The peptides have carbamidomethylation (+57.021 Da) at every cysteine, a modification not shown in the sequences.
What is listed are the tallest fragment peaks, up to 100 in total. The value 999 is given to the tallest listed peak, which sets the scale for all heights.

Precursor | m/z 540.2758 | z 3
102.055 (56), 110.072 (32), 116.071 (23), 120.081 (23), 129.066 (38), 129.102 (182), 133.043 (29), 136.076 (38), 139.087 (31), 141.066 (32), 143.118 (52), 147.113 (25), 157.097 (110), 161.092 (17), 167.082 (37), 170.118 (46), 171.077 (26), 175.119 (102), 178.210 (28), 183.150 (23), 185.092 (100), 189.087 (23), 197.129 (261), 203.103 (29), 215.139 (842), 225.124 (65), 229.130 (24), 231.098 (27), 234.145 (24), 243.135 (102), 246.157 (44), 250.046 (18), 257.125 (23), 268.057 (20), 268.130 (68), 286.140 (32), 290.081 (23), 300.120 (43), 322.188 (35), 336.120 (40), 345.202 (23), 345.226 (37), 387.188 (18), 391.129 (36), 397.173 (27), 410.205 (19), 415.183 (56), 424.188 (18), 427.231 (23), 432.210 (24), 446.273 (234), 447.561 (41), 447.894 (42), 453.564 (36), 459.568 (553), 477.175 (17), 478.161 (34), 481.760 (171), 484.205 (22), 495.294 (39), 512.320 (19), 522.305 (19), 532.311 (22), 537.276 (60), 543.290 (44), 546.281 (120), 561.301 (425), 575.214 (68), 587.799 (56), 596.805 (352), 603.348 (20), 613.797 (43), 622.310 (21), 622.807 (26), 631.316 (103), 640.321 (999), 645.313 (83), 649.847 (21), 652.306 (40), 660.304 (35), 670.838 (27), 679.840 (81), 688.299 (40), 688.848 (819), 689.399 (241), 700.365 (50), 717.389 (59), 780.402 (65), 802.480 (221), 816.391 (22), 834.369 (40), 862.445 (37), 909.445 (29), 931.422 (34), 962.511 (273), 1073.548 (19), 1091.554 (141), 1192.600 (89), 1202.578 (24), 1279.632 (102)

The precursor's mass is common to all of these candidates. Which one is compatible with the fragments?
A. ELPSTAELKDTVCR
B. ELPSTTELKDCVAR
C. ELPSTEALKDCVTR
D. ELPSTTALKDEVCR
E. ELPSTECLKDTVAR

E (ELPSTECLKDTVAR). b and y ion matches: 11 for A, 12 for B, 14 for C, 11 for D and 18 for E.

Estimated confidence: 0.99
Labelled peaks:
ion	m/z
a1	102.055
immonium C(cam)	133.043
int PS-CO	157.097
int ST-CO	161.092
int PS-H2O	167.082
int ST-H2O	171.077
y1	175.119
int PS	185.092
int ST	189.087
int TE-CO	203.103
a2	215.139
b2-H2O	225.124
y2-NH3	229.130
int TE	231.098
b2	243.135
y2	246.157
int PST-H2O	268.130
int PST	286.140
int EC	290.081
y6^2	345.202
y3	345.226
int DTVA	387.188
int TEC	391.129
int PSTE	415.183
y4	446.273
y12^3	459.568
int STEC	478.161
y8^2	481.760
y9-H2O^2	537.276
y5-H2O	543.290
y9^2	546.281
y5	561.301
int PSTEC	575.214
y10-H2O^2	587.799
y10^2	596.805
y11-H2O^2	631.316
y11^2	640.321
y12-H2O^2	679.840
int PSTECL	688.299
y12^2	688.848
y6	689.399
y7	802.480
y8	962.511
y9-H2O	1073.548
y9	1091.554
y10	1192.600
y11	1279.632